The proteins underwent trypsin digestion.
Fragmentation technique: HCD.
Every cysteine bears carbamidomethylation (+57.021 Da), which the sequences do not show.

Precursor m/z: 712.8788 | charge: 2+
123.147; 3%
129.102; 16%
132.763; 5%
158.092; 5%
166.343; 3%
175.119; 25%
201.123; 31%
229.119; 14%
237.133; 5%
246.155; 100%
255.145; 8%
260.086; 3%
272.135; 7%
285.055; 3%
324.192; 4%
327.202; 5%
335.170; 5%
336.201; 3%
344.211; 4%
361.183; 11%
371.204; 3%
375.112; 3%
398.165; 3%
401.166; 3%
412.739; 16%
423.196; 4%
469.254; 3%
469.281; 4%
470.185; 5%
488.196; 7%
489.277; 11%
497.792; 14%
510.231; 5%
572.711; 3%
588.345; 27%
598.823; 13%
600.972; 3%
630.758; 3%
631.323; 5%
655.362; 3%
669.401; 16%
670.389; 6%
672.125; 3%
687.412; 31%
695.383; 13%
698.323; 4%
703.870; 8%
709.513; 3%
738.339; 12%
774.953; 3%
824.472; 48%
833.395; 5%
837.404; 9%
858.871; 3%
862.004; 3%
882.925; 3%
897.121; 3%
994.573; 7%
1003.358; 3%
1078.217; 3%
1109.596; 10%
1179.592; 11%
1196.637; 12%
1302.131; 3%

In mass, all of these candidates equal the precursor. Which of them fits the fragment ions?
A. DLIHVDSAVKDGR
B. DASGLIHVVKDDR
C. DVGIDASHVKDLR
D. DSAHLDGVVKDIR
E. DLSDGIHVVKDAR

Best fit: E

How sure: almost certain
Annotation:
246.16,y2
824.47,y7
687.41,y6
201.12,a2
588.35,y5
175.12,y1
669.40,y6-H2O
412.74,y7^2
497.79,y9^2
229.12,b2
598.82,y11^2
738.34,b7
1196.64,y11
1179.59,b11
361.18,y3
489.28,y4
1109.60,y10
837.40,b8
703.87,precursor-H2O^2
994.57,y9
488.20,b5
670.39,y6-NH3
237.13,int HV
470.19,b5-H2O
158.09,y1-NH3
469.28,y8^2
344.21,y6^2
423.20,int DGIH
336.20,int HVV
655.36,y12^2
260.09,int SDG